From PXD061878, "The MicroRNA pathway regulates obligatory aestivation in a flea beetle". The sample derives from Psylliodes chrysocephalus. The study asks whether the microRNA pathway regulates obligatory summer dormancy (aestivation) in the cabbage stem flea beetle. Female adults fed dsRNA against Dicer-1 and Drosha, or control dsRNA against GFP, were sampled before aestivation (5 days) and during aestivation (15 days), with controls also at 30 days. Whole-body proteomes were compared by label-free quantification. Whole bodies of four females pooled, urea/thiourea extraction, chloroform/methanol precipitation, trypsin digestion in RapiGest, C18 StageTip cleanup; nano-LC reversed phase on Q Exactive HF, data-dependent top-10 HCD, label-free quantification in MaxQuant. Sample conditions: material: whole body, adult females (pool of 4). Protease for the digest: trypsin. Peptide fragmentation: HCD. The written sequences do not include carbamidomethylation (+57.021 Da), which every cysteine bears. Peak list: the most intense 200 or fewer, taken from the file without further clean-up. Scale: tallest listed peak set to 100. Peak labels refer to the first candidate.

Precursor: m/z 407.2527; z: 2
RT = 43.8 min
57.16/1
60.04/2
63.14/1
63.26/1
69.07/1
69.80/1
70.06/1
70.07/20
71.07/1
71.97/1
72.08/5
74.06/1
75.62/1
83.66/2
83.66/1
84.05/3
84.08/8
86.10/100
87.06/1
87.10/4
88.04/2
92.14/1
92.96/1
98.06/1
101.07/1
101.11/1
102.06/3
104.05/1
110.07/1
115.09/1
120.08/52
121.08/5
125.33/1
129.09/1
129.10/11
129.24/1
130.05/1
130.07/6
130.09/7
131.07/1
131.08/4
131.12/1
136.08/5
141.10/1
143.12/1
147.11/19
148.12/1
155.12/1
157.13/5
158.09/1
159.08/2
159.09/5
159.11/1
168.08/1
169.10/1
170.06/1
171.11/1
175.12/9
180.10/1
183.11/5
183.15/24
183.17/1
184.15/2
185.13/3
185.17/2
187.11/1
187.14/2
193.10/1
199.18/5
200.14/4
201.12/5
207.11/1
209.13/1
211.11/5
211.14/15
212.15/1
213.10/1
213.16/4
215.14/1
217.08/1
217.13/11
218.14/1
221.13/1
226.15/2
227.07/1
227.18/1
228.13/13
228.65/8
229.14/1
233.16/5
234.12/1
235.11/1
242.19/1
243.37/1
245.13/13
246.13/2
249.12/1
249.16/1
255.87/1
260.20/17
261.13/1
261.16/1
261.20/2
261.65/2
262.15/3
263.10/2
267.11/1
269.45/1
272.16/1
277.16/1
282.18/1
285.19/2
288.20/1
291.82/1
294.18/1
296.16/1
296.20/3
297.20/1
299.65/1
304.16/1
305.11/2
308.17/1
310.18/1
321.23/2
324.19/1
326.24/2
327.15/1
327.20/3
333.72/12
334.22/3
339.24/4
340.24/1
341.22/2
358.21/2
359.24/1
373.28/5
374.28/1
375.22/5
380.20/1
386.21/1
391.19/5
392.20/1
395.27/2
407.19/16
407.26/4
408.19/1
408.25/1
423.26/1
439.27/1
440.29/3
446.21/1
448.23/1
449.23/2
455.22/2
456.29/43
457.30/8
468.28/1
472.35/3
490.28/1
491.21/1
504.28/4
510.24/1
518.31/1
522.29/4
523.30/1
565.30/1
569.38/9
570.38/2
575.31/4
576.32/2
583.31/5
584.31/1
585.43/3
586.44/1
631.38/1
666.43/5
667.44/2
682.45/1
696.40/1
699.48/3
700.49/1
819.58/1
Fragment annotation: 175.12 [y1 +R] | 288.20 [y2 +I] | 359.24 [y3 +A] | 456.29 [y4 +P] | 228.65 [y4++] | 569.38 [y5 +L] | 285.19 [y5++] | 666.43 [y6 +P] | 333.72 [y6++] | 245.13 [b2 +FP] | 358.21 [b3 +L] | 158.09 [y1-NH3] | 439.27 [y4-NH3] | 217.13 [a2] | 141.10 [int PA-CO] | 157.13 [int AI-CO] | 169.10 [int PA] | 183.15 [int PL-CO] | 185.13 [int AI] | 211.14 [int PL] | 282.18 [int LPA] | 395.27 [int LPAI] | 70.07 [imm P] | 86.10 [imm L/I] | 120.08 [imm F] | 71.07 [imm P M+1] | 87.10 [imm L/I M+1] | 121.08 [imm F M+1] | 184.15 [int PL-CO M+1] | 212.15 [int PL M+1] | 218.14 [a2 M+1] | 246.13 [b2 M+1] | 334.22 [y6++ M+1] | 457.30 [y4 M+1] | 570.38 [y5 M+1] | 667.44 [y6 M+1]
Candidate peptides:
1. FPLPAIR | favoured
Observed mass: 812.491 Da